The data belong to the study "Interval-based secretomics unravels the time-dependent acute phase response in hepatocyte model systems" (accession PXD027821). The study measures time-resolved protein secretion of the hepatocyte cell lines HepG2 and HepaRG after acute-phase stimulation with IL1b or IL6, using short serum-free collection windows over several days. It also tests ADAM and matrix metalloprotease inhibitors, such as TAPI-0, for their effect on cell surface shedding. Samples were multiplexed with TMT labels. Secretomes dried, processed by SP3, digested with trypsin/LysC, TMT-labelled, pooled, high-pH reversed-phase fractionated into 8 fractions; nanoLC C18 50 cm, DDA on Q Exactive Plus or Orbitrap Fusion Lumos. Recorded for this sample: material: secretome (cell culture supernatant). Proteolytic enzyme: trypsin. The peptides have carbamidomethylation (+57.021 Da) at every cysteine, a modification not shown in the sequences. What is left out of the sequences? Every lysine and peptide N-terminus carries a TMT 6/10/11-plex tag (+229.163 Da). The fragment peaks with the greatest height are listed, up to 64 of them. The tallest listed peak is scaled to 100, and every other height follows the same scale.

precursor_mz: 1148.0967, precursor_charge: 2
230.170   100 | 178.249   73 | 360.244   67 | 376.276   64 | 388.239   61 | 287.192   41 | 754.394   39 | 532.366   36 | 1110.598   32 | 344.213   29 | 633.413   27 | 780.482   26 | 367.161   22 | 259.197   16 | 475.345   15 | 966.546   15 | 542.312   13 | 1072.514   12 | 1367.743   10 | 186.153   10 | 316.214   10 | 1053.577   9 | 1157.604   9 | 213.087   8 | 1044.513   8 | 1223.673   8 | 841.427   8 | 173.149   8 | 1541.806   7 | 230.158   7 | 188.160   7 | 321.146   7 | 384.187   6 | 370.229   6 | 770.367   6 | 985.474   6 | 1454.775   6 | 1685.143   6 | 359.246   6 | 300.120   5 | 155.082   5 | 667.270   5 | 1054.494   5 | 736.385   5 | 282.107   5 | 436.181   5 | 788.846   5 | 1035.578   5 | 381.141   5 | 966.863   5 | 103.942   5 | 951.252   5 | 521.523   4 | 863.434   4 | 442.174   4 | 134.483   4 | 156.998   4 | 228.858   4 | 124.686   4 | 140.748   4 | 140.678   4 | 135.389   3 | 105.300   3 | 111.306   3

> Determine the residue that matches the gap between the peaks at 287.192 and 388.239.
The distance between the peaks is 101.047, which fits the residue mass of threonine (T), 101.048.

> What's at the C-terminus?
Lysine [K].

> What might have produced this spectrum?
GTPGPDSSGSLGSGEFTGVK
Reliability: secure, 99%

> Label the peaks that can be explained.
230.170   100 whole tag | 178.249   73 ? | 360.244   67 a2 | 376.276   64 y1 | 388.239   61 b2 | 287.192   41 b1 | 754.394   39 b6 | 532.366   36 y3 | 1110.598   32 y9 | 344.213   29 ? | 633.413   27 y4 | 780.482   26 y5 | 367.161   22 internal PGPD | 259.197   16 a1 | 475.345   15 y2 | 966.546   15 y7 | 542.312   13 b4 | 1072.514   12 b10 | 1367.743   10 y12 | 186.153   10 ? | 316.214   10 ? | 1053.577   9 y8 | 1157.604   9 ? | 213.087   8 internal PD | 1044.513   8 a10 | 1223.673   8 y10 | 841.427   8 b7 | 173.149   8 ? | 1541.806   7 y14 | 230.158   7 ? | 188.160   7 ? | 321.146   7 ? | 384.187   6 ? | 370.229   6 b2-H2O | 770.367   6 ? | 985.474   6 b9 | 1454.775   6 y13 | 1685.143   6 ? | 359.246   6 y1-NH3 | 300.120   5 internal PDS | 155.082   5 internal PG | 667.270   5 ? | 1054.494   5 b10-H2O | 736.385   5 b6-H2O | 282.107   5 internal PDS-H2O | 436.181   5 ? | 788.846   5 ? | 1035.578   5 ? | 381.141   5 ? | 966.863   5 ? | 103.942   5 ? | 951.252   5 ? | 521.523   4 ? | 863.434   4 ? | 442.174   4 ? | 134.483   4 ? | 156.998   4 ? | 228.858   4 ? | 124.686   4 ? | 140.748   4 ? | 140.678   4 ? | 135.389   3 ? | 105.300   3 ? | 111.306   3 ?